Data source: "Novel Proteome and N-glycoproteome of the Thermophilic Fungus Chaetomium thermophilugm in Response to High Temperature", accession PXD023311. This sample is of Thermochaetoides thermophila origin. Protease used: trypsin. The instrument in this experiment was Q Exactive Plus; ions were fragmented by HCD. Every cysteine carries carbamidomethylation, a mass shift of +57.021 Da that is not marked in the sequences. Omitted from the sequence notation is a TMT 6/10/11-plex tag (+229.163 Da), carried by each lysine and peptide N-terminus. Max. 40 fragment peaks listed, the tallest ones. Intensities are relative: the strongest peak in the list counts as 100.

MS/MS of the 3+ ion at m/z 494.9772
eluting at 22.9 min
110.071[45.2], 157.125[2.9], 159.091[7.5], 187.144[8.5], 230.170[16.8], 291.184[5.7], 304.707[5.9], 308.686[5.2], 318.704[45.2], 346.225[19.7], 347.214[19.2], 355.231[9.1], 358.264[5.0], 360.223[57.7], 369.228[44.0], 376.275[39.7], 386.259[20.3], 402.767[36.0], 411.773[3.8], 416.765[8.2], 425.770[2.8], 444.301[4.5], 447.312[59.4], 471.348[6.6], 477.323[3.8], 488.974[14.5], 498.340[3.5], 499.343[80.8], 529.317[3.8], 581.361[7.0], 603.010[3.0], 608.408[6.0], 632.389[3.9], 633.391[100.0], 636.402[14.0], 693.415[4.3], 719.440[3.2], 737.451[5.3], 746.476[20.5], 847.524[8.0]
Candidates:
  GVLHTIWAK | secure, 99%
Modifications: only the fixed ones | Elemental formula: C65[13C]8H117N15[15N]2O15 | Cleavages seen: 7 of 8 | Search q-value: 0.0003 | Protein match: Uncharacterized protein (CTHT_0059380, G0SER0) | Taxon: Chaetomium thermophilum | Neutral mass: 1481.910 Da
Fragment annotation:
110.071[45.2] "immonium H", 157.125[2.9] "unknown", 159.091[7.5] "immonium W", 187.144[8.5] "unknown", 230.170[16.8] "cleaved tag", 291.184[5.7] "unknown", 304.707[5.9] "unknown", 308.686[5.2] "y_3-NH3²⁺", 318.704[45.2] "b_4²⁺", 346.225[19.7] "unknown", 347.214[19.2] "unknown", 355.231[9.1] "unknown", 358.264[5.0] "a_2", 360.223[57.7] "b_5-H2O²⁺", 369.228[44.0] "b_5²⁺", 376.275[39.7] "y_1", 386.259[20.3] "b_2", 402.767[36.0] "unknown", 411.773[3.8] "unknown", 416.765[8.2] "b_6-H2O²⁺", 425.770[2.8] "b_6²⁺", 444.301[4.5] "unknown", 447.312[59.4] "y_2", 471.348[6.6] "a_3", 477.323[3.8] "unknown", 488.974[14.5] "p-H2O³⁺", 498.340[3.5] "unknown", 499.343[80.8] "b_3", 529.317[3.8] "unknown", 581.361[7.0] "unknown", 603.010[3.0] "unknown", 608.408[6.0] "a_4", 632.389[3.9] "unknown", 633.391[100.0] "y_3", 636.402[14.0] "b_4", 693.415[4.3] "unknown", 719.440[3.2] "b_5-H2O", 737.451[5.3] "b_5", 746.476[20.5] "y_4", 847.524[8.0] "y_5"